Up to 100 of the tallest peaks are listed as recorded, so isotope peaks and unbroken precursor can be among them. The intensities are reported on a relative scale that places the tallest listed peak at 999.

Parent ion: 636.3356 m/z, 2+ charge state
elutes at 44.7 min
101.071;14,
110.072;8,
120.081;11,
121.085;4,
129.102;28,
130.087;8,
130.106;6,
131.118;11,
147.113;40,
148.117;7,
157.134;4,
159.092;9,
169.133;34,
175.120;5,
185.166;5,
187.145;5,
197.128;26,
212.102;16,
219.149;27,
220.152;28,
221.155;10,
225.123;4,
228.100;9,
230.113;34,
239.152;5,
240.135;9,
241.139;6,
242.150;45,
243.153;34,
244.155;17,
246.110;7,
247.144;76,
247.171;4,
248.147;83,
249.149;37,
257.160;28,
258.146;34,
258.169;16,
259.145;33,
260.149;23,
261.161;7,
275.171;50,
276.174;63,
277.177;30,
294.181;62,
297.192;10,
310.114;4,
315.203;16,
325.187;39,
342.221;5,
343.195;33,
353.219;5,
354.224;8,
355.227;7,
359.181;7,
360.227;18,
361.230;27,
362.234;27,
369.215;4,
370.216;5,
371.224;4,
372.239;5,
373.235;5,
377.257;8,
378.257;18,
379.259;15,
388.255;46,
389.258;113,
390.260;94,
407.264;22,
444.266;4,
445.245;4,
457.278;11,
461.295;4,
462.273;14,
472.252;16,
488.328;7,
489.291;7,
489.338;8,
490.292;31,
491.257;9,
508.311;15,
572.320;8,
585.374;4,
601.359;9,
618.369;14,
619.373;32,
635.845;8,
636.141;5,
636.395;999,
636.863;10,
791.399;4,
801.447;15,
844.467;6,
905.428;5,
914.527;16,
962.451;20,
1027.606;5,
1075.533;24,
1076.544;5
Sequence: PVIGNNSVTNEK, probability 75%
Measured neutral mass: 1270.657 Da
Assignments: y1-H2O+ 129.102, y1-NH3+ 130.087, y1-H2O+ M+1 130.106, y1+ 147.113, y1+ M+1 148.117, a2+ 169.133, b2+ 197.128, y2-H2O+ 258.146, y7+ 791.399, y8+ 905.428, y9+ 962.451, y10+ 1075.533, y10+ M+1 1076.544

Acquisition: Proteolytic enzyme: trypsin. Ion dissociation was performed by HCD.